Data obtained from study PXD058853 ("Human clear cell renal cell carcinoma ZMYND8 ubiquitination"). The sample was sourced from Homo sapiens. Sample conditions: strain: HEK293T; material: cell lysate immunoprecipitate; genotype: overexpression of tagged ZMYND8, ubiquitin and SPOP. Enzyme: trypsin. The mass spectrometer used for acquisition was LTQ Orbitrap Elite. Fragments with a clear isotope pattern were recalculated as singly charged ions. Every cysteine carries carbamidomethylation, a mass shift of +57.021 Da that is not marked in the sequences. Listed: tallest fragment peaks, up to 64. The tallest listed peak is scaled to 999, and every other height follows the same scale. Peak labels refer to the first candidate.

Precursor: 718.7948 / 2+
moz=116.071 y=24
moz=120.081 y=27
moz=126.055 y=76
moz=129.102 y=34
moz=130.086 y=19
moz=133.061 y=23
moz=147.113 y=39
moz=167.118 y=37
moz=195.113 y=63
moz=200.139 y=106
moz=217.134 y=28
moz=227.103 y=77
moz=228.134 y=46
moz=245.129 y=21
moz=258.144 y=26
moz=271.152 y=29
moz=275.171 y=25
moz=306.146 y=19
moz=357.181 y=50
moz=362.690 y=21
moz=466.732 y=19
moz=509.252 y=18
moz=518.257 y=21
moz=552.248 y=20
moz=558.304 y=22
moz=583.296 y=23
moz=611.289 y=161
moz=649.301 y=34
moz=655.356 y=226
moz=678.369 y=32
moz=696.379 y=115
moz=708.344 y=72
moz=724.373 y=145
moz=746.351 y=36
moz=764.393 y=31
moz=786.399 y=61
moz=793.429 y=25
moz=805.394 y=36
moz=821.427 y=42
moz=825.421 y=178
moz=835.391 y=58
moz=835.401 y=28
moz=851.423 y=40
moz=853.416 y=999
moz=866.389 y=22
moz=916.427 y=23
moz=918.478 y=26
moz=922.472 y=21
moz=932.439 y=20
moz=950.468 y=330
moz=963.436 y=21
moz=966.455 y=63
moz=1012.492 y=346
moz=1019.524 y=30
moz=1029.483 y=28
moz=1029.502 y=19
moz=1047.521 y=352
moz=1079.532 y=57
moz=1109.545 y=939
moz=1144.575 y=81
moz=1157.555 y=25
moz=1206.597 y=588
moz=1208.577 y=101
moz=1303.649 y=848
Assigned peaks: nothing assigned
Hits: no peptide assigned
Neutral mass: 1435.575 Da